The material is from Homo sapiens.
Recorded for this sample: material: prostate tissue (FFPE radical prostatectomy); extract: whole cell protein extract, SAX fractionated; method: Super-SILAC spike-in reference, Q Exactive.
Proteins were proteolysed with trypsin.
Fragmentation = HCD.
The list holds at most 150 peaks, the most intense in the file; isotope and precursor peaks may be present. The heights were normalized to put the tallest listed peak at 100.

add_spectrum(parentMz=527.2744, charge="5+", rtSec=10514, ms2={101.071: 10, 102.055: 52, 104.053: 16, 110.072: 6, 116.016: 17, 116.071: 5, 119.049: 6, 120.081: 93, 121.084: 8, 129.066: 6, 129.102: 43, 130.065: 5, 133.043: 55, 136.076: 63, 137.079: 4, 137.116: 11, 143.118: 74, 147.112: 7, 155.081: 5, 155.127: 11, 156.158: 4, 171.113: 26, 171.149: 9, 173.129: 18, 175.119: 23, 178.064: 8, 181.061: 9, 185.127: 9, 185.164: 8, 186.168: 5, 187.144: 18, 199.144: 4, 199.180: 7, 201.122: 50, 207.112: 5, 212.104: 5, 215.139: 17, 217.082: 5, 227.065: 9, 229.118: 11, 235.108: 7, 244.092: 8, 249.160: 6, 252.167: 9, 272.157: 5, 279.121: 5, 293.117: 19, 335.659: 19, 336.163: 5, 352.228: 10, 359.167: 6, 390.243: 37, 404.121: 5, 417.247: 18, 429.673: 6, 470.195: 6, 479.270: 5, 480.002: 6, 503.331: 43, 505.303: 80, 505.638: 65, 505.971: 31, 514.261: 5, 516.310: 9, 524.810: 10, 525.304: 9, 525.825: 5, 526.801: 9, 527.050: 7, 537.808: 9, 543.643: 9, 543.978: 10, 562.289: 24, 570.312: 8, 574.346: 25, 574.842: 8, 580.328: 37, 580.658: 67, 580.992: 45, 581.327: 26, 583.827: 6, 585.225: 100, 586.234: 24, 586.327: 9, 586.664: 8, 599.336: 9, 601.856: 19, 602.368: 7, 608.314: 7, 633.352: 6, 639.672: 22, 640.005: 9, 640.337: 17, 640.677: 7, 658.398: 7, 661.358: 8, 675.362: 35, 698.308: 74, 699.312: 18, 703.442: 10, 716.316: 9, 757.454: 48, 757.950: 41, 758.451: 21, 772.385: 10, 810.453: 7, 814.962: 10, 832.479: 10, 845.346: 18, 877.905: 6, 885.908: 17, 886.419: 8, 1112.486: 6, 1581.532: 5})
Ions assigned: y1 +R (175.119); y3 +SK (390.243); y4 +I (503.331); y4++ (252.167); y6 +SI (703.442); y6++ (352.228); y7 +E (832.479); y9++ +EL (537.808); y10++ +K (601.856); y11++ +I (658.398); y13++ +PT (757.454); y13+++ (505.303); y14++ +D (814.962); y14+++ (543.643); y15+++ +Q (586.327); y16+++ +C(cam) (639.672); b6 (716.316); b2-H2O (227.065); b4-H2O (470.195); b5-H2O (585.225); b5-H2O++ (293.117); b6-H2O (698.308); b7-H2O++ (429.673); a1 (102.055); a2 (217.082); internal DSR (359.167); internal C(cam)QD (404.121); immonium Q (101.071); immonium C(cam) (133.043); y13+++ isotope (505.638); y13+++ 2nd isotope (505.971); y14+++ isotope (543.978); y15+++ isotope (586.664); y16+++ isotope (640.005); y16+++ 2nd isotope (640.337); y16+++ 3rd isotope (640.677); b6-H2O isotope (699.312); y13++ isotope (757.950); y13++ 2nd isotope (758.451)
Proposed sequence: EDSRDLC(cam)QDPTIKELESIISKR [0.99]
Mass error: +6.9 ppm | Backbone bonds with an ion: 12 of 21 | Organism: Homo sapiens